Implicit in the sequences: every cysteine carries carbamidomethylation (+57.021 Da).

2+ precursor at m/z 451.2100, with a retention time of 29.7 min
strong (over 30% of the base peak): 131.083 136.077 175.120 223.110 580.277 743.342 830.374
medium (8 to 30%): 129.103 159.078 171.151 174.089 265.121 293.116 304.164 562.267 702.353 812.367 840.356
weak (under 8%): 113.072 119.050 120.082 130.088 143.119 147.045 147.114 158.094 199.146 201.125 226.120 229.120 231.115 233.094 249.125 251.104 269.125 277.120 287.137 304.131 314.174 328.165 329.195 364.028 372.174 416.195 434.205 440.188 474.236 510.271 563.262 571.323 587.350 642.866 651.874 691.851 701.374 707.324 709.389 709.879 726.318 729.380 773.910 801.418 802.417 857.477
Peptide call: ASYEFER
P(correct): 0.98
PTMs: none; Intensity explained: 73%; Cleavages seen: 5 of 6; Protein match: Centrosomal protein of 76 kDa (CEP76, Q8TAP6); Position in protein: 562-568; Protein's organism: Homo sapiens
Annotated peaks: 580.277 y4+ | 743.342 y5+ | 136.077 immonium Y | 830.374 y6+ | 131.083 a2+ | 223.110 int(SY-CO) | 175.120 y1+ | 159.078 b2+ | 562.267 y4-H2O+ | 265.121 int(YE-CO) | 293.116 int(YE) | 812.367 y6-H2O+ | 304.164 y2+ | 251.104 int(SY) | 304.131 b3-H2O+ | 434.205 y3-NH3+ | 277.120 int(EF) | 120.082 immonium F | 249.125 int(EF-CO) | 287.137 y2-NH3+ | 158.094 y1-NH3+ | 372.174 y5++ | 233.094 int(SY-H2O) | 726.318 y5-NH3+ | 440.188 int(YEF)

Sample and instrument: The sample is from Homo sapiens. These are HCD spectra.